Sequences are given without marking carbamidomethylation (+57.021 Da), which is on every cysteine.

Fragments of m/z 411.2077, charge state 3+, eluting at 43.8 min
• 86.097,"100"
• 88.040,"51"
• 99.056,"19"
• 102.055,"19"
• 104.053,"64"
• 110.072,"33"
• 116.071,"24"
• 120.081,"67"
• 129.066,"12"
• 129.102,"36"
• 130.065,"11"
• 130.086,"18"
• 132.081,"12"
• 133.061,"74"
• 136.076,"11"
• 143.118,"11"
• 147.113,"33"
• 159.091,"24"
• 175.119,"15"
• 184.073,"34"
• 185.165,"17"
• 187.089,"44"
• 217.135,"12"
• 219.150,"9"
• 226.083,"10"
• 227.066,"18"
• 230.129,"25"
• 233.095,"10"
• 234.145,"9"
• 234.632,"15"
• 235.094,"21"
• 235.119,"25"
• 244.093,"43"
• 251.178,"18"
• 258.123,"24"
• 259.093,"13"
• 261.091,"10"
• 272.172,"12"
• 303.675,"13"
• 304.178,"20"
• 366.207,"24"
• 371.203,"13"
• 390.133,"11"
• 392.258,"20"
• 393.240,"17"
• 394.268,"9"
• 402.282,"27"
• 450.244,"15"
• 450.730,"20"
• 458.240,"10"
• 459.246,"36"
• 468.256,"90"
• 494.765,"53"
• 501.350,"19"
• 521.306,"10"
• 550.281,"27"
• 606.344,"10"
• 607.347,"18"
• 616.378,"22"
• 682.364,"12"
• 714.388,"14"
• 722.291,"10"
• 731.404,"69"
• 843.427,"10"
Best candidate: DQAWDDVVRK
Confidence: high
Next best: n/a
Mods: none; Theoretical neutral mass: 1230.5993 Da; Precursor error: +1.6 ppm; Bonds covered: 7 of 9; Protein: U3 small nucleolar ribonucleoprotein protein MPP10 (MPHOSPH10, O00566); Residues: 435-444
Matched peaks: 147.11 [y1] | 402.28 [y3] | 501.35 [y4] | 251.18 [y4^2] | 616.38 [y5] | 731.40 [y6] | 366.21 [y6^2] | 459.25 [y7^2] | 494.77 [y8^2] | 244.09 [b2] | 129.10 [y1-H2O] | 130.09 [y1-NH3] | 450.24 [y7-H2O^2] | 450.73 [y7-NH3^2] | 550.28 [y9-NH3^2] | 226.08 [b2-H2O] | 227.07 [b2-NH3] | 88.04 [a1] | 159.09 [immonium W]

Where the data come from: Origin (species): Homo sapiens. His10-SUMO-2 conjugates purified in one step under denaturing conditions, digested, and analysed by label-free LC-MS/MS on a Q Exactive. Recorded for this sample: strain: U2OS; treatment: untreated; time: 0 h; extract: His10-SUMO-2 conjugate purification (denaturing). For digestion, trypsin was used. Dissociation method: HCD.